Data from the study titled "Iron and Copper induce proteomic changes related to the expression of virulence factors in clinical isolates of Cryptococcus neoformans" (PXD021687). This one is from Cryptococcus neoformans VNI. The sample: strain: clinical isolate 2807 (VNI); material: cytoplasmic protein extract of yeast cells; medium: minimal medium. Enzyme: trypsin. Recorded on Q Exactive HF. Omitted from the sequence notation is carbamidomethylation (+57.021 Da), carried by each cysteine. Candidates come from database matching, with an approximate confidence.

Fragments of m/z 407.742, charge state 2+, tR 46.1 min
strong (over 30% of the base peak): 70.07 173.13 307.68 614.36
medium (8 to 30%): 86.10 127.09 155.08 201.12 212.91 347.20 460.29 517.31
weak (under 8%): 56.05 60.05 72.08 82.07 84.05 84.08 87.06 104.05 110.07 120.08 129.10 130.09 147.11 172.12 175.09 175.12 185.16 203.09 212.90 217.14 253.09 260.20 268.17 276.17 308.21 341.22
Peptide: SLPGLATR (0.99)
Mods: none; Explained intensity: 86%; Bond coverage: 6 of 7; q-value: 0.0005; Protein match: Isocitrate dehydrogenase [NAD] subunit 1, mitochondrial (CNAG_07851, J9VXW3); Location: 141-148; Protein's organism: Cryptococcus neoformans; Precursor neutral mass: 813.469 Da; Order not fixed by the main ion series: S1-L2
Annotated peaks:
a1 60.05
P immonium 70.07
L/I immonium 86.10
internal PG-CO 127.09
internal PG 155.08
a2 173.13
y1 175.12
b2 201.12
internal LPG 268.17
y2 276.17
y6^2+ 307.68
y3 347.20
y4 460.29
y5 517.31
y6 614.36